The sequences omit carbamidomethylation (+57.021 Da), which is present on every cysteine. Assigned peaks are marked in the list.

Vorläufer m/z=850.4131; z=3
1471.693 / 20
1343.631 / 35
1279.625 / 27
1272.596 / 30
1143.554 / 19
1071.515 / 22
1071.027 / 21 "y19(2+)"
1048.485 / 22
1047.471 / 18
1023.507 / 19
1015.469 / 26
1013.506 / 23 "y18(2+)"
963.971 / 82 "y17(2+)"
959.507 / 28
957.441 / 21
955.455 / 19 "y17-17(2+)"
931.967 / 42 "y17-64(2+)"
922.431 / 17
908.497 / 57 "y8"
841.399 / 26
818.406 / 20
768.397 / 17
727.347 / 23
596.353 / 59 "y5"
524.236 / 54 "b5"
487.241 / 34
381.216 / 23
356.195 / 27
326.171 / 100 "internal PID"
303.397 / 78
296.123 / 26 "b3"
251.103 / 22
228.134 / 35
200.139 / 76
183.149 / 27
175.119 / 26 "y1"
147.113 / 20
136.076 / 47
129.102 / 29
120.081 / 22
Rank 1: [Gln->pyro-Glu]-QSPIDVGTDQVM[Oxidation]QKDPTNPPNLR [90%]
PTMs: cyclisation to pyroglutamate on the N-terminus and oxidation on M12; Precursor mass error: -2.1 ppm; Bonds covered: 7 of 22; Neutral mass: 2548.217 Da

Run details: The protease used was trypsin. Ion dissociation was performed by HCD.